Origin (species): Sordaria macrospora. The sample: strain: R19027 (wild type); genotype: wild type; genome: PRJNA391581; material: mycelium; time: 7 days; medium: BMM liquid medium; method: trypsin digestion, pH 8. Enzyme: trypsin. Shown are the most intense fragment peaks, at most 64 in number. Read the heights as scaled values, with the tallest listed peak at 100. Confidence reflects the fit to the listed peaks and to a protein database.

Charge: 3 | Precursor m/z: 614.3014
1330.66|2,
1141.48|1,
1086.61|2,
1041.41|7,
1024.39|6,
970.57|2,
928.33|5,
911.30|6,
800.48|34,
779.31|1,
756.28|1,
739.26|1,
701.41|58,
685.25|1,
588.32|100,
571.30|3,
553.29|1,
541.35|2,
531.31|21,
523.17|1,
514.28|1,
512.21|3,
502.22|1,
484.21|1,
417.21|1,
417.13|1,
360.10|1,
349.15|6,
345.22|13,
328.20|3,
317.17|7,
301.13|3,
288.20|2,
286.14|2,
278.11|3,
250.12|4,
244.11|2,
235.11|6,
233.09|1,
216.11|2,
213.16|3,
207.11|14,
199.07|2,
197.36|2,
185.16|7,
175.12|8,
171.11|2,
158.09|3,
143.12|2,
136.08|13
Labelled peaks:
175.12: y1
288.20: y2
345.22: y3
531.31: y4
588.32: y5
701.41: y6
800.48: y7
970.57: y9
235.11: b2
349.15: b3
512.21: b4
756.28: b6
928.33: b8
1041.41: b9
158.09: y1-NH3
328.20: y3-NH3
514.28: y4-NH3
571.30: y5-NH3
739.26: b6-NH3
911.30: b8-NH3
1024.39: b9-NH3
207.11: a2
143.12: int. GI-CO
171.11: int. GI
185.16: int. IV-CO
213.16: int. IV
216.11: int. GW-CO
244.11: int. GW
250.12: int. YN-CO
278.11: int. YN
286.14: int. DGI
301.13: int. GWG
360.10: int. N(deam)ED
417.13: int. N(deam)EDG
523.17: int. YN(deam)ED
136.08: Imm-Y
Best hit: AYNYN(deam)EDGIVLGWGLR
Probability correct: 95%
Chemical formula: C84H121N21O26
Theoretical neutral mass: 1839.8792 Da
Explained intensity: 93%
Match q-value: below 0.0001
Source protein: Pyrroloquinoline quinone-dependent pyranose dehydrogenase beta-propeller domain-containing protein (SMACR_09305, A0A8S8ZWW0)
Location: 201-216
Measured neutral mass: 1839.882 Da